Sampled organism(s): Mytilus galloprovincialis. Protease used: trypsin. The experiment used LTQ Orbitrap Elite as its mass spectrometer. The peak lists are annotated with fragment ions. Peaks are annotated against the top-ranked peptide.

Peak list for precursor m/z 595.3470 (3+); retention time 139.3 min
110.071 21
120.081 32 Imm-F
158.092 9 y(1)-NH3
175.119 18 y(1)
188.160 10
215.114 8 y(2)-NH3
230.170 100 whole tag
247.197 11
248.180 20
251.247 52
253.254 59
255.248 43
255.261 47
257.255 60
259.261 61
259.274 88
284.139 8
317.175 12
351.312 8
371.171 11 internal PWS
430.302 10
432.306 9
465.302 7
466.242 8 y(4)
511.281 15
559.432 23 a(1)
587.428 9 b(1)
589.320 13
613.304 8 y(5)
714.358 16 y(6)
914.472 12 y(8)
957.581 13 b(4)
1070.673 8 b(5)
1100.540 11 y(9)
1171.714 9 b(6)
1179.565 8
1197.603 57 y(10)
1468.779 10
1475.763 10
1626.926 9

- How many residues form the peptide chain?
  11 residues in total.

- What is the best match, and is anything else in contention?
  (tmt)-K(tmt)PWSLTFSFGR (almost certain, 99%)

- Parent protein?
  Fructose-bisphosphate aldolase (MGAL_10B028849, A0A8B6BVI8), residues 296 to 306.